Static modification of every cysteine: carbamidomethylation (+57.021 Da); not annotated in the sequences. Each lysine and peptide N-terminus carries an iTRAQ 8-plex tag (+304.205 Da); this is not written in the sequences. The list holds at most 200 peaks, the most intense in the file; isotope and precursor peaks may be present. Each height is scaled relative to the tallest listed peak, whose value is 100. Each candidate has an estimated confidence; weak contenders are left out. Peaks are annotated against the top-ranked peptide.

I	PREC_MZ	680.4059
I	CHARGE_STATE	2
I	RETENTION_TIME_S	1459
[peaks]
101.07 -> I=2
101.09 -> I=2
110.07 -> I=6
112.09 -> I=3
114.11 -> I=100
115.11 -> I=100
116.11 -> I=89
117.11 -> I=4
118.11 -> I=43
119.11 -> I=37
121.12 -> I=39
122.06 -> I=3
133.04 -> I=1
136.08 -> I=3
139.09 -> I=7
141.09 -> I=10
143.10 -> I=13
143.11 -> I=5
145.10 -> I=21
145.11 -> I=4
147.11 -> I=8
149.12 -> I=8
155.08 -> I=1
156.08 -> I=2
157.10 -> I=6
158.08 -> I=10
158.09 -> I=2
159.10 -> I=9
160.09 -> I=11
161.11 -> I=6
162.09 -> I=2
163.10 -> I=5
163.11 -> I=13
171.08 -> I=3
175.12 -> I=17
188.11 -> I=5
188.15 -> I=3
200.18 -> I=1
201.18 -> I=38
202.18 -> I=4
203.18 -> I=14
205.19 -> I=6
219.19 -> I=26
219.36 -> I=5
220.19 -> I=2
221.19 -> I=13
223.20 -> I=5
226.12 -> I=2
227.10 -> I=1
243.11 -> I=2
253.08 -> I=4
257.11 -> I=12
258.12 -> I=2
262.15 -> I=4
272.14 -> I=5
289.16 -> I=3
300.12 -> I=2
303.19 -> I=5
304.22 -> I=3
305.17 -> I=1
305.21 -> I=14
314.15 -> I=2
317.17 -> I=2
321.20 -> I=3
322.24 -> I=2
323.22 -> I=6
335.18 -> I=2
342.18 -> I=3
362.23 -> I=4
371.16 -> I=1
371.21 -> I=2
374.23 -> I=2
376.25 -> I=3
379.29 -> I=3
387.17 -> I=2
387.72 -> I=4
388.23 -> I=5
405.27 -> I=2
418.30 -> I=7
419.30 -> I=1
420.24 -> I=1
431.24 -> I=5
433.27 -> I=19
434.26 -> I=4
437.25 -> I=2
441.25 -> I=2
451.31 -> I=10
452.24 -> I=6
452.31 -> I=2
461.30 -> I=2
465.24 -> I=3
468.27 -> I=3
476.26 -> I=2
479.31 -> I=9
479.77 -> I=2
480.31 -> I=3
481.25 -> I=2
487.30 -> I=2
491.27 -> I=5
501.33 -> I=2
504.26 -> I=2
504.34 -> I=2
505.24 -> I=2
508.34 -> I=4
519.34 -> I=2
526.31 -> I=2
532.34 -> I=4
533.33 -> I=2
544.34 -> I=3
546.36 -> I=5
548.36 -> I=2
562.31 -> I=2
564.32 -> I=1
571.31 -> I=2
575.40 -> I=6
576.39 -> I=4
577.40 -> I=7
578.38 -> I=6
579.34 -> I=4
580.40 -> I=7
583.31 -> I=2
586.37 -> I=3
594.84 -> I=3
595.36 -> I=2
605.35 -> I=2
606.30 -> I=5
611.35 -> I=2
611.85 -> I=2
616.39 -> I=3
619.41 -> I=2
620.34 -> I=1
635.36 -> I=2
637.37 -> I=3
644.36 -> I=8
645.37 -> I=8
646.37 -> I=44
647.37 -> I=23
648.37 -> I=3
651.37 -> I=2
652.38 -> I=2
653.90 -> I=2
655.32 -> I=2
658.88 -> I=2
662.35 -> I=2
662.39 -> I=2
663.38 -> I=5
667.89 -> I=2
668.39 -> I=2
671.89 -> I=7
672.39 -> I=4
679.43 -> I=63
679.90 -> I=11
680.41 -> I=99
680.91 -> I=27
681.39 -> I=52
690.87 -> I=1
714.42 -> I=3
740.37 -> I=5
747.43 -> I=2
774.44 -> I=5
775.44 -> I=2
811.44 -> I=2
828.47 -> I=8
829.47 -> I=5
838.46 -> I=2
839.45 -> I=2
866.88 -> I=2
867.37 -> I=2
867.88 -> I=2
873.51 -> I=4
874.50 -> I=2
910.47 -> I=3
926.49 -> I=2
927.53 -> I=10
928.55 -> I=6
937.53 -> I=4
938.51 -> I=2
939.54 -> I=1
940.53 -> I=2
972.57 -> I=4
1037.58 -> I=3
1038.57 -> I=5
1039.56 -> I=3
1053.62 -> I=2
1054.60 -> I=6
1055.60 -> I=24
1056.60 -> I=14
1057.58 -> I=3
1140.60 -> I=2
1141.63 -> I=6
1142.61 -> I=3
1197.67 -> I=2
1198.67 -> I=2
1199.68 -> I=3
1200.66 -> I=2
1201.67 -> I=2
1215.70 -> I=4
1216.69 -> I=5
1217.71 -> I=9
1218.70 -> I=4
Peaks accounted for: 175.12 y1 +R | 289.16 y2 +N | 388.23 y3 +V | 487.30 y4 +V | 586.37 y5 +V | 714.42 y6 +Q | 828.47 y7 +N | 927.53 y8 +V | 433.27 b1 +Q | 532.34 b2 +V | 646.37 b3 +N | 774.44 b4 +Q | 873.51 b5 +V | 972.57 b6 +V | 158.09 y1-17 | 272.14 y2-17 | 371.21 y3-17 | 811.44 y7-17 | 1053.62 b7-18 | 1054.60 b7-17 | 405.27 a1 | 504.34 a2 | 671.89 p-17(2+) | 101.07 Imm-Q | 112.09 Imm-R-17 | 114.11 reporter | 115.11 reporter | 116.11 reporter | 117.11 reporter | 118.11 reporter | 119.11 reporter | 121.12 reporter | 647.37 b3 M+1 | 672.39 p-17(2+) M+1 | 775.44 b4 M+1 | 829.47 y7 M+1
Hits:
* QVNQVVVNR | probable
Monoisotopic mass: 1358.7937 Da | Bonds covered: 8 of 8 | Organism: Penaeus vannamei | Observed mass: 1358.797 Da | Stretches of unproven order: none

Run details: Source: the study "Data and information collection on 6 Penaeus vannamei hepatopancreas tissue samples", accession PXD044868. Sample origin: Penaeus vannamei. Shrimp (Penaeus vannamei) were injected with dsRNA against interferon regulatory factor (PvIRF) or control EGFP dsRNA, then infected with white spot syndrome virus 12 h later. Hepatopancreas was collected 12 h after infection, pooled into three subgroups per group, and profiled by iTRAQ quantitative proteomics. Sample conditions: material: hepatopancreas; treatment: white spot syndrome virus infection; time: 12 h post infection. The proteins had been digested by trypsin. MS/MS acquired on Q Exactive HF.